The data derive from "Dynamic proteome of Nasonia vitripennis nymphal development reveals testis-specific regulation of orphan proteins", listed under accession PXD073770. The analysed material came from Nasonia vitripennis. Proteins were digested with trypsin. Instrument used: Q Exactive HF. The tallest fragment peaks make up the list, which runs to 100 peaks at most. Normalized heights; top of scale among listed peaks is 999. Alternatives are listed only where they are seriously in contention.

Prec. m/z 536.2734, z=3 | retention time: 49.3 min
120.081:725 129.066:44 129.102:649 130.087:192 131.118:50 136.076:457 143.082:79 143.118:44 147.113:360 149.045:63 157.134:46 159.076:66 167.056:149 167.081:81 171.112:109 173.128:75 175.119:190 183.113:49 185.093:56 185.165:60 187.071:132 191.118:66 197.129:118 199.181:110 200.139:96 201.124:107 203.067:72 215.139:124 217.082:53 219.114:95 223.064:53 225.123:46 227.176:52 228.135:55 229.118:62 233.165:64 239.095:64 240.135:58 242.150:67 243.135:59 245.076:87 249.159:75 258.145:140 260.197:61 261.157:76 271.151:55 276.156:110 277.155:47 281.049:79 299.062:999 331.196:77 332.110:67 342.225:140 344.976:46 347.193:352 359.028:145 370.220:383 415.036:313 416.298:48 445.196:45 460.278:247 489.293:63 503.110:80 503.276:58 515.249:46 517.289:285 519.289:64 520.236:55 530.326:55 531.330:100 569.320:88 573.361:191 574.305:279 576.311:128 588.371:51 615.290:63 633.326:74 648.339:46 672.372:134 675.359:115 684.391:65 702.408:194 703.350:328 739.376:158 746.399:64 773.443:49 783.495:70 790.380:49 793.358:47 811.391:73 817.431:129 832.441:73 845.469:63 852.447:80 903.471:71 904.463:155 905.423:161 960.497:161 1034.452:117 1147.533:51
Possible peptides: {"RNVFGESDELIAEK": "confident, 99%"}
Explained intensity: 44%
Bonds covered: 12 of 13
Species: Nasonia vitripennis
Residues whose order the peaks leave open: R1-N2
Matched peaks: 120.081 [F immonium], 129.102 [y1-H2O], 130.087 [y1-NH3], 147.113 [y1], 258.145 [y2-H2O], 271.151 [b2], 276.156 [y2], 332.110 [int ESD], 342.225 [a3], 347.193 [y3], 370.220 [b3], 445.196 [int SDEL], 460.278 [y4], 489.293 [a4], 517.289 [b4], 573.361 [y5], 574.305 [b5], 675.359 [a6], 684.391 [y6-H2O], 702.408 [y6], 703.350 [b6], 790.380 [b7], 817.431 [y7], 904.463 [y8], 905.423 [b8], 1034.452 [b9], 1147.533 [b10]